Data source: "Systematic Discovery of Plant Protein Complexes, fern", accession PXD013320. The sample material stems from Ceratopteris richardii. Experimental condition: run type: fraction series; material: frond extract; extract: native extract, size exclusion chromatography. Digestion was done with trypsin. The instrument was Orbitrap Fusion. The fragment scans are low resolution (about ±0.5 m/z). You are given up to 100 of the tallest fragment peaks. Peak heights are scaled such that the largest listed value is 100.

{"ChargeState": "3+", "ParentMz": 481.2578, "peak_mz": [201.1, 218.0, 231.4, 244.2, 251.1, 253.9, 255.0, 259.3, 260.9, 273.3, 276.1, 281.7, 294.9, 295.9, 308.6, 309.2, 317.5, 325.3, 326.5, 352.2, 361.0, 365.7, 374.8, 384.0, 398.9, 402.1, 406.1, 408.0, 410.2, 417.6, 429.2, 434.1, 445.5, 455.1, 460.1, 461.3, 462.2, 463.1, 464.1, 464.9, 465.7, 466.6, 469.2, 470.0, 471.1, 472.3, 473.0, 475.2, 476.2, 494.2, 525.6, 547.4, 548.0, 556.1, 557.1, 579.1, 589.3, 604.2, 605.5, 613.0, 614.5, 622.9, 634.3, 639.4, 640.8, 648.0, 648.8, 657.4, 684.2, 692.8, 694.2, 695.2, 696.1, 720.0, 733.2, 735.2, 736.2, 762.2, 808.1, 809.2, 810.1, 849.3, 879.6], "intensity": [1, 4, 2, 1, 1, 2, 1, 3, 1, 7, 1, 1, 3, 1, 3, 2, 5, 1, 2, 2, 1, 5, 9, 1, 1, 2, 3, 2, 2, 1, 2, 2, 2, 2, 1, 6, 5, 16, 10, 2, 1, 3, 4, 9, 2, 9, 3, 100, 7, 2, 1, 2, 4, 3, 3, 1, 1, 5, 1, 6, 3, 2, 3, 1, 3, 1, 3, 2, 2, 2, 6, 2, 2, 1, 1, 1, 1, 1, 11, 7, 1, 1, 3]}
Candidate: RPAHTANAEYIAK, secure
Modifications: none | Elemental formula: C63H100N20O19 | Calculated mass: 1440.7474 Da | Precursor mass error: +2.9 ppm | Explained intensity: 12% | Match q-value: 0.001 | Observed mass: 1440.752 Da
Peak labels: y2 +AK (218.0); y6 (694.2); y7 +N (808.1); b7++ (374.8); b10++ +AEY (556.1); y6 isotope (695.2); y7 isotope (809.2)